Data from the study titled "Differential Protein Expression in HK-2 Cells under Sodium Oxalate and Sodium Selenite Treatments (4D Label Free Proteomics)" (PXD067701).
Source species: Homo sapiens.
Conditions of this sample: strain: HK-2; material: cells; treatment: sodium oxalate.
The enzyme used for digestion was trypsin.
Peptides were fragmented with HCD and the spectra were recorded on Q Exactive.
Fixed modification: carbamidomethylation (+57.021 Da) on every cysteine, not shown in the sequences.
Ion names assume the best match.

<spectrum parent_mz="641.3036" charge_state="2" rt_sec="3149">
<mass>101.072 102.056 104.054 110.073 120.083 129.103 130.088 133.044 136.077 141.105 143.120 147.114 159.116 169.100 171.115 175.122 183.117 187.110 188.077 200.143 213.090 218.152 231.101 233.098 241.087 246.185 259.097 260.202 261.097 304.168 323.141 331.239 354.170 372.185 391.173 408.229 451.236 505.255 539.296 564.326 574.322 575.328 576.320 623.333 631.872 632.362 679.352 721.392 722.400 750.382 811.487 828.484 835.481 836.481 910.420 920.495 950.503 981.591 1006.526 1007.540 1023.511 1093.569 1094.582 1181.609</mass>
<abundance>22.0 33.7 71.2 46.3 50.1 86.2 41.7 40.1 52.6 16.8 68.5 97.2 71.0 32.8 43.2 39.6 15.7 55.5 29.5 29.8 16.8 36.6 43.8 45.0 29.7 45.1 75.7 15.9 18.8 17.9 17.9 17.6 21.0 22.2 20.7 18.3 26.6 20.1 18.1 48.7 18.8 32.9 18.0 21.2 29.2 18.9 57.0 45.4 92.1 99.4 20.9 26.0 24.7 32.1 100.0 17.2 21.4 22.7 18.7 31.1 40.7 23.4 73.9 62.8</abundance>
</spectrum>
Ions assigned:
175.122	y1
304.168	y2
451.236	y3
564.326	y4
679.352	y5
750.382	y6
910.420	y7
1023.511	y8
259.097	b2
372.185	b3
241.087	b2-H2O
354.170	b3-H2O
102.056	a1
231.101	a2
120.083	immonium F
133.044	immonium C(cam)
Match: EELCADLFER
Confidence in the match: 0.99
Modified residues: only the fixed ones | Elemental formula: C54H84N14O20S | Error: +17.1 ppm | Cleavages seen: 8 of 9 | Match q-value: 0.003 | Protein: Hypoxia up-regulated protein 1 (HYOU1, Q9Y4L1) | Termini: one end was not made by the enzyme | Order not fixed by the main ion series: none